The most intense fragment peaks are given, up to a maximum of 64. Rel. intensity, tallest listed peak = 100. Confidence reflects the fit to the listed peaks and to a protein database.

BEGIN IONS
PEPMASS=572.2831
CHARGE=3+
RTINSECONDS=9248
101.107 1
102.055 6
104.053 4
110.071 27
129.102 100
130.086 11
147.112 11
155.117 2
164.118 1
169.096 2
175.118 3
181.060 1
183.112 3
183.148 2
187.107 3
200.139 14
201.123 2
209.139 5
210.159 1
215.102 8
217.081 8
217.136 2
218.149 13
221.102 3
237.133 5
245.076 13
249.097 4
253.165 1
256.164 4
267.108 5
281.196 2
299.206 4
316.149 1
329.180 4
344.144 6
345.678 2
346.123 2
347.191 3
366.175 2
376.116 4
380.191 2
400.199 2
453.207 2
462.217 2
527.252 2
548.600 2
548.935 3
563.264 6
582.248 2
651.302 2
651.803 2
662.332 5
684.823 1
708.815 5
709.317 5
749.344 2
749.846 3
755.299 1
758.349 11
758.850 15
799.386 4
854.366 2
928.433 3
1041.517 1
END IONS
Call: AKVDEMLEHVTDEAK (prob. 99%)
PTMs: none
Formula: C72H119N19O27S
Explained intensity: 79%
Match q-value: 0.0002
Observed mass: 1713.827 Da
Stretches of unproven order: E5-M6
Explained peaks: 147.112 = y1; 218.149 = y2; 347.191 = y3; 462.217 = y4; 563.264 = y5; 662.332 = y6; 799.386 = y7; 400.199 = y7++; 928.433 = y8; 1041.517 = y9; 651.302 = y11++; 708.815 = y12++; 758.349 = y13++; 548.600 = y14+++; 200.139 = b2; 299.206 = b3; 527.252 = b9++; 684.823 = b12++; 749.344 = b13++; 129.102 = y1-H2O; 130.086 = y1-NH3; 201.123 = y2-NH3; 329.180 = y3-H2O; 183.112 = b2-NH3; 281.196 = b3-H2O; 316.149 = int. VTD; 344.144 = int. VDE; 346.123 = int. TDE; 366.175 = int. EHV; 376.116 = int. DEM; 380.191 = int. LEH; 453.207 = int. HVTD; 101.107 = Imm-K; 102.055 = Imm-E; 104.053 = Imm-M; 110.071 = Imm-H; 548.935 = y14+++ 13C; 651.803 = y11++ 13C; 709.317 = y12++ 13C; 749.846 = b13++ 13C; 758.850 = y13++ 13C

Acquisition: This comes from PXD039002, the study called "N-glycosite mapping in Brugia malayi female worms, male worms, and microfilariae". Organism(s): Brugia malayi. The sample: material: whole worms; time: adult male; treatment: PNGase F deglycosylation in 18O water; extract: total tryptic peptides (no enrichment). Proteins were subjected to digestion with trypsin. The mass spectrometer was Q Exactive.